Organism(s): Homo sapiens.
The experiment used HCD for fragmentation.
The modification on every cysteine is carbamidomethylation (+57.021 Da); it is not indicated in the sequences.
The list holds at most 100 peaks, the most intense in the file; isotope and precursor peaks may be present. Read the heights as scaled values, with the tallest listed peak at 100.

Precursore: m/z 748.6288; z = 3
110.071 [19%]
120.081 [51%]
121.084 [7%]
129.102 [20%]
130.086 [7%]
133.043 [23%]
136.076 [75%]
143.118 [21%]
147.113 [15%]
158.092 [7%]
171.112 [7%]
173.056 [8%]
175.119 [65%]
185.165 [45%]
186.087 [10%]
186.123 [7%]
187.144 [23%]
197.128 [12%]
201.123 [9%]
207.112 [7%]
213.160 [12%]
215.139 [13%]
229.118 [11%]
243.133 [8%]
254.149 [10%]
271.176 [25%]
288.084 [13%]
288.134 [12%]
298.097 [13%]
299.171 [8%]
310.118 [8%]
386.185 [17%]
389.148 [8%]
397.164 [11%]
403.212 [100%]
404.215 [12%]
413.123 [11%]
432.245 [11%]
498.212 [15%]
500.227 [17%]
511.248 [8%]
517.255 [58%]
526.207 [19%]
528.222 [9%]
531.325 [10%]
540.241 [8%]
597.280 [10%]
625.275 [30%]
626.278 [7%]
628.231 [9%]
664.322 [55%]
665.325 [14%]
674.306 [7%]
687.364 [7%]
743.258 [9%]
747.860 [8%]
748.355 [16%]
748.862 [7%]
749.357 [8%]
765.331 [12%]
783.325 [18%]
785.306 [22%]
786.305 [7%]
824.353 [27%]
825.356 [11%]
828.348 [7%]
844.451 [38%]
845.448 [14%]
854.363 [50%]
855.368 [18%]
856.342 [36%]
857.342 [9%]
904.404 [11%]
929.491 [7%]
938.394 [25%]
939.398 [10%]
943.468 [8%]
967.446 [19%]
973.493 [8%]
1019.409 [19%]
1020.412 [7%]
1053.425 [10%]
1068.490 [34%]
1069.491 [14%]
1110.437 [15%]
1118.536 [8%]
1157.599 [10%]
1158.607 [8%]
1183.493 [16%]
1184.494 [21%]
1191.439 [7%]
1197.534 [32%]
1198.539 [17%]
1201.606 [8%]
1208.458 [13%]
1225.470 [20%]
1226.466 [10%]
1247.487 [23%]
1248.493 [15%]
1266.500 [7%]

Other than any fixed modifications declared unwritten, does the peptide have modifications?
Yes, specifically deamidation on N9.

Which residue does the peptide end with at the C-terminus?
R, arginine.

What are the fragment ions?
110.071	immonium H
120.081	immonium F
121.084	immonium F 13C
133.043	immonium C(cam)
136.076	immonium Y
158.092	y1-NH3
173.056	internal N[Deamidated]G
175.119	y1
201.123	a2
229.118	b2
288.084	internal N[Deamidated]GD
298.097	internal CH
386.185	y3-NH3
389.148	b3
397.164	internal CHV
403.212	y3
404.215	y3 13C
413.123	internal DCH
498.212	a4
500.227	y4-NH3
517.255	y4
526.207	b4
597.280	a5
625.275	b5
626.278	b5 13C
664.322	y5
665.325	y5 13C
785.306	b6
786.305	b6 13C
824.353	y6
825.356	y6 13C
828.348	a7
856.342	b7
857.342	b7 13C
938.394	y7
939.398	y7 13C
1019.409	b8
1020.412	b8 13C
1053.425	y8
1110.437	y9
1225.470	y10
1226.466	y10 13C

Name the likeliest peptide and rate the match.
LDCHVCAYN[Deamidated]GDNCFNPMR
Estimated confidence: very strong, 99%